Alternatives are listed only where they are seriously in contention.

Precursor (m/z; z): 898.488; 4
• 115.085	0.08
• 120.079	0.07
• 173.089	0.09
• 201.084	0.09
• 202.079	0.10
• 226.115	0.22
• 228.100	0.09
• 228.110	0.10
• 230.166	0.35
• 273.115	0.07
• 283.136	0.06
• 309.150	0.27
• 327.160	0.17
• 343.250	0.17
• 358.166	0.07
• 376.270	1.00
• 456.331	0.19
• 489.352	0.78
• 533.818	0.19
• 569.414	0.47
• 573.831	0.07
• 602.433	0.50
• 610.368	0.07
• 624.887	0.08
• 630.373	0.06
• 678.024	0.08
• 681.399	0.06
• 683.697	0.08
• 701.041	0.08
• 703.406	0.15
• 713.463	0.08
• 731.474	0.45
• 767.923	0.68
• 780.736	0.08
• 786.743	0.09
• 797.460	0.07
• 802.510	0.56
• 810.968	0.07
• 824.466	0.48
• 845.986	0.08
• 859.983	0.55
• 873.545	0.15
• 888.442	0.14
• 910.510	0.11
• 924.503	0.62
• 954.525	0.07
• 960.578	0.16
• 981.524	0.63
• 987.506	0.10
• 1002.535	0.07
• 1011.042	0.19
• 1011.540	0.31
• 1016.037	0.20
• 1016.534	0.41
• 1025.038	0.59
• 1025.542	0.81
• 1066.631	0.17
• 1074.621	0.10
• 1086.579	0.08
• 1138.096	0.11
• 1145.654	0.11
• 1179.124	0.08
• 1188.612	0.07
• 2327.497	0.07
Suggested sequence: [TMT6plex]-LLIPERDPLEEIAENSPQTAANSAAELLK[TMT6plex] - firm, 99%
Modified residues: a TMT 6/10/11-plex tag on the N-terminus and a TMT 6/10/11-plex tag on K29
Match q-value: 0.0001
Precursor neutral mass: 3589.923 Da
Peaks accounted for: int TA 173.089; int AE 201.084; int NS 202.079; int PQ 226.115; whole tag 230.166; int ANS 273.115; int PQT-H2O 309.150; int PQT 327.160; b1 343.250; int TAAN 358.166; y1 376.270; b2 456.331; y2 489.352; b7++ 533.818; b3 569.414; b8-NH3++ 573.831; y3 602.433; b9-NH3++ 630.373; b10++ 703.406; y4-H2O 713.463; y4 731.474; b11++ 767.923; y5 802.510; b12++ 824.466; b13++ 859.983; y6 873.545; b14++ 924.503; y7 960.578; b15++ 981.524; b16-H2O++ 1016.037; b16-NH3++ 1016.534; b16++ 1025.038; b16++ isotope 1025.542; b7 1066.631; y8 1074.621; y9 1145.654

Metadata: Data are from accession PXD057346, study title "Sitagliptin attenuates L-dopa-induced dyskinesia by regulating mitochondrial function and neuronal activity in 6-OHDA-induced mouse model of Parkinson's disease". Source organism: Mus musculus. Sample details: run type: fraction series; material: striatum; mixed conditions: vehicle + L-dopa and sitagliptin + L-dopa; fraction: fraction 01. The digestion used trypsin. MS/MS on Orbitrap Exploris 240, fragmentation by HCD.